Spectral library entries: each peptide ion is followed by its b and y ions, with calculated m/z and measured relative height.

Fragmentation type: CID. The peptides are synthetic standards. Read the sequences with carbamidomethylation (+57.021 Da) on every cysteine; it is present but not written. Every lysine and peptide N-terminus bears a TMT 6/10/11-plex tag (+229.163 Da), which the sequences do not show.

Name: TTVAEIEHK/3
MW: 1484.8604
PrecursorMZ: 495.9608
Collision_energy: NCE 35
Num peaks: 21
257.171 51 y2^2
321.692 13 y3^2
331.218 4 b1
376.276 92 y1
378.234 32 y4^2
432.266 10 b2
442.756 15 y5^2
478.274 21 y6^2
513.335 83 y2
527.808 3 y7^2
531.334 20 b3
555.803 39 b8^2
578.332 9 y8^2
602.371 32 b4
642.377 36 y3
731.414 100 b5
755.461 6 y4
844.498 25 b6
884.504 1 y5
955.541 2 y6
973.540 33 b7

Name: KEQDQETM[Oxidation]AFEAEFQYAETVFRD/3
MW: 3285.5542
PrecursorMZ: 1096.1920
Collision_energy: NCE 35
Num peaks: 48
422.768 3 b3^2
437.214 9 y3
480.282 44 b4^2
536.283 15 y4
544.311 12 b5^2
587.428 26 b1
608.832 21 b6^2
637.330 29 y5
638.304 6 y10^2
659.356 32 b7^2
702.825 9 y11^2
732.874 26 b8^2
766.373 29 y6
768.392 32 b9^2
802.865 9 y13^2
837.410 50 y7
841.927 38 b10^2
844.529 35 b3
906.448 94 b11^2
911.918 9 y15^2
941.966 53 b12^2
959.556 47 b4
985.435 9 y16^2
1000.473 71 y8
1006.488 100 b13^2
1035.959 29 y17^2
1080.022 32 b14^2
1128.532 32 y9
1144.051 47 b15^2
1216.657 21 b6
1222.023 3 y20^2
1225.583 26 b16^2
1261.102 26 b17^2
1275.600 65 y10
1317.705 12 b7
1325.623 44 b18^2
1376.147 6 b19^2
1404.643 38 y11
1425.681 18 b20^2
1475.680 44 y12
1499.215 6 b21^2
1535.778 6 b9
1604.723 26 y13
1682.846 6 b10
1751.791 15 y14
1811.889 3 b11
1822.828 12 y15
1882.926 3 b12

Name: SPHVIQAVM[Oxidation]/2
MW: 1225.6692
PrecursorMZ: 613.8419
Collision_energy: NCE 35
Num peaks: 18
265.122 5 y2
317.202 1 b1
325.695 2 b4^2
336.159 4 y3
382.237 3 b5^2
446.266 28 b6^2
464.217 6 y4
481.785 100 b7^2
531.319 55 b8^2
551.314 5 b3
577.301 6 y5
650.382 11 b4
676.370 1 y6
763.466 19 b5
891.525 12 b6
910.482 2 y8
962.562 10 b7
1061.630 5 b8

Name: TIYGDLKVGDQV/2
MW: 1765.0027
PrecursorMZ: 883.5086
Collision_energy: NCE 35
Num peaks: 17
331.218 3 b1
444.302 4 b2
607.365 4 b3
625.381 10 b7^2
664.387 1 b4
674.916 10 b8^2
703.426 3 b9^2
760.940 100 b10^2
779.414 23 b5
824.969 16 b11^2
892.498 1 b6
987.604 17 y7
1102.631 1 y8
1159.652 5 y9
1249.756 1 b7
1322.715 6 y10
1435.799 3 y11

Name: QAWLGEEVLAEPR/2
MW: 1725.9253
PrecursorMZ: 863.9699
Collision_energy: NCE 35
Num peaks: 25
272.172 55 y2
358.229 44 b1
401.214 11 y3
429.266 41 b2
471.748 4 y8^2
472.251 7 y4
585.336 12 y5
615.345 69 b3
684.404 44 y6
685.359 14 y12^2
728.429 61 b4
785.451 22 b5
813.446 42 y7
914.493 40 b6
942.489 9 y8
999.511 100 y9
1043.536 60 b7
1112.595 60 y10
1142.604 44 b8
1255.688 34 b9
1298.674 55 y11
1326.725 33 b10
1369.711 64 y12
1455.768 97 b11
1552.821 5 b12

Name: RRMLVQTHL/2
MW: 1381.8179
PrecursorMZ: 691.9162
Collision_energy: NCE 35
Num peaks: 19
249.637 1 y4^2
269.161 4 y2
370.208 4 y3
386.271 4 b1
443.286 1 b5^2
498.267 2 y4
499.284 6 y8^2
507.316 6 b6^2
542.372 4 b2
557.839 5 b7^2
597.336 4 y5
626.369 100 b8^2
673.413 8 b3
710.420 3 y6
786.497 1 b4
841.460 7 y7
885.565 3 b5
997.561 9 y8
1013.624 1 b6